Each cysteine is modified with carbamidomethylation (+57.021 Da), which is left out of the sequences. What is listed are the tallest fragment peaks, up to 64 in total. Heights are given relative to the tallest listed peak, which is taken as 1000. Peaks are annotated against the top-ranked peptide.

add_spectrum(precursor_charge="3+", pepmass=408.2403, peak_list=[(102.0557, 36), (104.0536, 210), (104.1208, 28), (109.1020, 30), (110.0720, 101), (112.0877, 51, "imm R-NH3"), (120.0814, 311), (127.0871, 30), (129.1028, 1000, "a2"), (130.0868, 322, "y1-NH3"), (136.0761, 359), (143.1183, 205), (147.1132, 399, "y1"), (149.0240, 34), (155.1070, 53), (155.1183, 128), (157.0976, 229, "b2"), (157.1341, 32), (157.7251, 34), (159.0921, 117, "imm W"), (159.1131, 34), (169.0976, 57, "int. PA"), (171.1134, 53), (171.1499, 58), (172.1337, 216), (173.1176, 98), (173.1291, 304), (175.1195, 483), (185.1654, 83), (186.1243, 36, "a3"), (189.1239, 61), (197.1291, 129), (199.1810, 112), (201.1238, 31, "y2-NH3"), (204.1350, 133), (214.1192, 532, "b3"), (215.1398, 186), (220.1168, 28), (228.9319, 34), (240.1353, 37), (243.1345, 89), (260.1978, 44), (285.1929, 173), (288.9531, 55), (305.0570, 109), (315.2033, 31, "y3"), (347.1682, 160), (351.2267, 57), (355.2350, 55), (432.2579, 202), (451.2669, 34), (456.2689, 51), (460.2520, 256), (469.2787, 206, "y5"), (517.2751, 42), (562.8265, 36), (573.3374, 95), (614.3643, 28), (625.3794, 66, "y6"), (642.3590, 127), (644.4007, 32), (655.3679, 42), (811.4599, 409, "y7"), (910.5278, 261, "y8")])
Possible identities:
1. VGGVVWRPGPAK [high, 99%]
Mods: none
Formula: C57H91N17O13
Calculated monoisotopic mass: 1221.6982 Da
Explained intensity: 41%
Backbone bonds with an ion: 8 of 11
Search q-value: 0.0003
Protein match: GNAS complex locus (Gnas, A0A571BE38)
Position in protein: 178-189
Organism: Mus musculus
Order not shown by the fragments: V1-G2, P8-G9, P10-A11

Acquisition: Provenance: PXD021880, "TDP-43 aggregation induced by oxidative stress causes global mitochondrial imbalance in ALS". The sample analysed here came from Mus musculus. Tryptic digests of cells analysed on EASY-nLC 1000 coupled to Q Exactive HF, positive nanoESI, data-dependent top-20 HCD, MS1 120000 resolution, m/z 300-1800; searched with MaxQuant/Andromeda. The peptides come from proteins digested with trypsin. Instrument: Q Exactive HF. Where isotope peaks gave a fragment's charge, it was converted to its singly charged m/z.